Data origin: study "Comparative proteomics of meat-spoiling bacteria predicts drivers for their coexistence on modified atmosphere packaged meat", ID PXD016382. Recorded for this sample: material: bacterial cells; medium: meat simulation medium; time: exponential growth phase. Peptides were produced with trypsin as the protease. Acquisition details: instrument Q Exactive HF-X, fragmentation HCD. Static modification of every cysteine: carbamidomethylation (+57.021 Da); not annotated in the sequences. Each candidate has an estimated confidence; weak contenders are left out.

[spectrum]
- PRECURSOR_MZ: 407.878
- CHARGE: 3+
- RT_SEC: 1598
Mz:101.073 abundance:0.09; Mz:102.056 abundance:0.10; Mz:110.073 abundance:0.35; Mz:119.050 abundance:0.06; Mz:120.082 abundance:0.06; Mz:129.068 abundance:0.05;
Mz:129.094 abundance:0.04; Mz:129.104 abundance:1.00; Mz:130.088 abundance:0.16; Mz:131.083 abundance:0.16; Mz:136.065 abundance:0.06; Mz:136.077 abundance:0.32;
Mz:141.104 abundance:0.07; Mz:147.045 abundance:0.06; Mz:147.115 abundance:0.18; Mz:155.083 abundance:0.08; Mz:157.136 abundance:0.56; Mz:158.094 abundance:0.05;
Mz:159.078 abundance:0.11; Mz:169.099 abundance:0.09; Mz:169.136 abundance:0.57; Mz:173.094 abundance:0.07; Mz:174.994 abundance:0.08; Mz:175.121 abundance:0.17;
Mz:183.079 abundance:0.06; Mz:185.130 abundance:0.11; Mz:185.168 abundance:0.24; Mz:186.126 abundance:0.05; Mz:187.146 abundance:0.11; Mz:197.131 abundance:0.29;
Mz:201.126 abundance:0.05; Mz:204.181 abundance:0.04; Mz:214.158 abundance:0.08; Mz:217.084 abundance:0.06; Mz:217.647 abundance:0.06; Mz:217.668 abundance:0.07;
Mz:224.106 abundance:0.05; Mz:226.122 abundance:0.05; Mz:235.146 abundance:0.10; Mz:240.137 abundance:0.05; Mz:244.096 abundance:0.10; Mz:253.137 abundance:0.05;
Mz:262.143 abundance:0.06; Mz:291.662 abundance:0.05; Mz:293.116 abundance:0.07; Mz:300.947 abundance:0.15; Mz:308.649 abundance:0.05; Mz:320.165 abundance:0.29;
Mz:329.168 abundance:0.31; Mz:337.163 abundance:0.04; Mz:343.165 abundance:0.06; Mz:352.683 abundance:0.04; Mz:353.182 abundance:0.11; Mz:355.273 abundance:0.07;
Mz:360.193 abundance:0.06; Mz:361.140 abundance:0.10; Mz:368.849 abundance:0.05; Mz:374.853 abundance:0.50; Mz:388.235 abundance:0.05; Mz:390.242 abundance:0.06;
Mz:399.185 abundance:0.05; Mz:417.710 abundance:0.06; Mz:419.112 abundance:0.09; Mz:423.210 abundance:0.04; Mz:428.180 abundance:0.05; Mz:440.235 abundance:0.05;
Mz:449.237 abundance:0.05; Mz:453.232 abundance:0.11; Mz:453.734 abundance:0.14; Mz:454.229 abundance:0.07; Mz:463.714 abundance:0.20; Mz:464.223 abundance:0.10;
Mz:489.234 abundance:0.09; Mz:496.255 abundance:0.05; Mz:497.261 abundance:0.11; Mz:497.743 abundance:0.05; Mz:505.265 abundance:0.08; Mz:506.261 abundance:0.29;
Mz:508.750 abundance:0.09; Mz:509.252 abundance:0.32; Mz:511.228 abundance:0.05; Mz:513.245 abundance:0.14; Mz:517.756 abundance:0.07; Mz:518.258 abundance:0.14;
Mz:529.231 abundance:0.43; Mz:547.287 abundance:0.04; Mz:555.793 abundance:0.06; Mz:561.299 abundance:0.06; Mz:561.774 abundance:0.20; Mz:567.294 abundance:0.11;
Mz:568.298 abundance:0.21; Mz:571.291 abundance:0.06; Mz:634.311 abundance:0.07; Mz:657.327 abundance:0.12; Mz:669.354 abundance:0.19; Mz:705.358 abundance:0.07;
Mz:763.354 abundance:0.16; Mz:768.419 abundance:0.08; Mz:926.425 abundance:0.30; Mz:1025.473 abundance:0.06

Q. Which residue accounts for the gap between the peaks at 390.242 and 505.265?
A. The spacing comes out at 115.023. That corresponds to aspartate (D), residue mass 115.027.

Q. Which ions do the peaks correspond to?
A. 147.115 is y(1), 262.143 is y(2), 390.242 is y(3), 505.265 is y(4), 253.137 is y(4)++, 634.311 is y(5), 763.354 is y(6), 926.425 is y(7), 463.714 is y(7)++, 1025.473 is y(8), 513.245 is y(8)++, 561.774 is y(9)++, 374.853 is y(9)+++, 197.131 is b(2), 129.104 is y(1)-H2O, 130.088 is y(1)-NH3, 308.649 is y(5)-H2O++, 169.136 is a(2), 360.193 is int PVY, 102.056 is immonium E, 136.077 is immonium Y

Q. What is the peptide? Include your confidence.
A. VPVYEEDKDK [very strong]